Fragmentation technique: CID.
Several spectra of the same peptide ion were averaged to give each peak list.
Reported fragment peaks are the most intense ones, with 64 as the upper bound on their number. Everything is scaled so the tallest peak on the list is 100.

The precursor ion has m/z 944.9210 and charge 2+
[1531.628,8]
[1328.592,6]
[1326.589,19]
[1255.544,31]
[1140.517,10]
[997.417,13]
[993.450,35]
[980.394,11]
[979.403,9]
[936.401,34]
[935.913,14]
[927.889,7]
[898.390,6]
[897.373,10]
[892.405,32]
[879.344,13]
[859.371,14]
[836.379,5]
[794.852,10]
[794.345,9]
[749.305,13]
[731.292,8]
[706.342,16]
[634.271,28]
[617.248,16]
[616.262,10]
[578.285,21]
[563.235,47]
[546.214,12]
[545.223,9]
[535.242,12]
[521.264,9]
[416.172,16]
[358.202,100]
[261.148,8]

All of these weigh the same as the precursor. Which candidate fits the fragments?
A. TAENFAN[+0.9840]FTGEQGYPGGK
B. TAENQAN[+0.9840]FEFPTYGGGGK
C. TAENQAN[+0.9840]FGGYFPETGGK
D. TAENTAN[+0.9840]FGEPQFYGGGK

Choose A, TAENFAN[+0.9840]FTGEQGYPGGK. Series b and y, matched ions: 17 for A, 3 for B, 3 for C and 3 for D.

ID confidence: 0.99
Matched peaks: 261.148 y3 | 358.202 y4 | 521.264 y5 | 578.285 y6 | 706.342 y7 | 892.405 y9 | 993.450 y10 | 1140.517 y11 | 1255.544 y12 | 1326.589 y13 | 794.345 y15²⁺ | 416.172 b4 | 563.235 b5 | 634.271 b6 | 749.305 b7 | 997.417 b9 | 1531.628 b14 | 545.223 b5-H2O | 546.214 b5-NH3 | 616.262 b6-H2O | 617.248 b6-NH3 | 731.292 b7-H2O | 879.344 b8-NH3 | 979.403 b9-H2O | 980.394 b9-NH3 | 535.242 a5 | 935.913 parent-H2O²⁺ | 936.401 parent-NH3²⁺ | 794.852 y15²⁺ isotope